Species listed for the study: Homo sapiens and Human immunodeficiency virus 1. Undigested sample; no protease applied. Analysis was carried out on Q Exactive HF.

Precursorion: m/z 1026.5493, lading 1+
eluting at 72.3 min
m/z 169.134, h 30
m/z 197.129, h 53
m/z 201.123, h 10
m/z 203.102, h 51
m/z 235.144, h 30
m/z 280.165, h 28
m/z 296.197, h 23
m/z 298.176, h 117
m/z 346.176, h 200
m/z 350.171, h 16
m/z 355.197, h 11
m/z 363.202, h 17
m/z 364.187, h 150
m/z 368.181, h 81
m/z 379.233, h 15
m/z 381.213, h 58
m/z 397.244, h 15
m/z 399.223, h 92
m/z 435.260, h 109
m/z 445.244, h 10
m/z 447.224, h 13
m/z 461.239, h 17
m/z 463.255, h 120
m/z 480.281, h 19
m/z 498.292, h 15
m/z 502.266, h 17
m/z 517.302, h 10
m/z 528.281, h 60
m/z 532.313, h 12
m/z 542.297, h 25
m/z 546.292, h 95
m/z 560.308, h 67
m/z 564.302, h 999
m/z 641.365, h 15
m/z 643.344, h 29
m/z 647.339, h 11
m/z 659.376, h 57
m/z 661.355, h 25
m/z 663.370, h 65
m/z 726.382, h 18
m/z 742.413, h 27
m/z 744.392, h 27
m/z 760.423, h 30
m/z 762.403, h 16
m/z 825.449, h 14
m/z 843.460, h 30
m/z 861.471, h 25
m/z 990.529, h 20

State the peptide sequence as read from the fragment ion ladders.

In neutral form, the 1+ precursor at m/z 1026.5493 has a mass of 1025.542 Da.

y ladder from the C-terminus, baseline water + proton = 19.018:
y 368.181: +349.163 = an open gap
y 564.302: +196.121 = possibly P + V
y 663.370: +99.068 = V
MH+ - last y ion: 363.18 = an open gap

Reading from the N-terminal end, the b series starts at a proton (1.007):
b2 201.123: +200.116 = possibly L/I + S, or T + V
b3 364.187: +163.064 = Y
b4 463.255: +99.068 = V
b5 560.308: +97.053 = P
b6 659.376: +99.068 = V
b7 760.423: +101.047 = T
b8 861.471: +101.048 = T
From the final b ion to the full peptide (MH+, water subtracted): 147.07 = F

Together the steps give [gap 200.116]YVPVTTF, with each open stretch written as its mass.

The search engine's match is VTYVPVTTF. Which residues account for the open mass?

VT weighs 200.116, for the gap of 200.116.
Total: 1025.543 Da calculated, 1025.542 Da from the precursor.

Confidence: near certain
Fragment assignments: 368.18 is y3, 564.30 is y5, 663.37 is y6, 201.12 is b2, 364.19 is b3, 463.26 is b4, 560.31 is b5, 659.38 is b6, 760.42 is b7, 861.47 is b8, 350.17 is y3-H2O, 546.29 is y5-H2O, 445.24 is b4-H2O, 542.30 is b5-H2O, 641.37 is b6-H2O, 742.41 is b7-H2O, 843.46 is b8-H2O, 435.26 is a4, 532.31 is a5, 169.13 is internal VP-CO, 197.13 is internal VP, 203.10 is internal TT, 280.17 is internal PVT-H2O, 296.20 is internal VPV, 298.18 is internal PVT, 397.24 is internal VPVT, 399.22 is internal PVTT, 461.24 is internal TYVP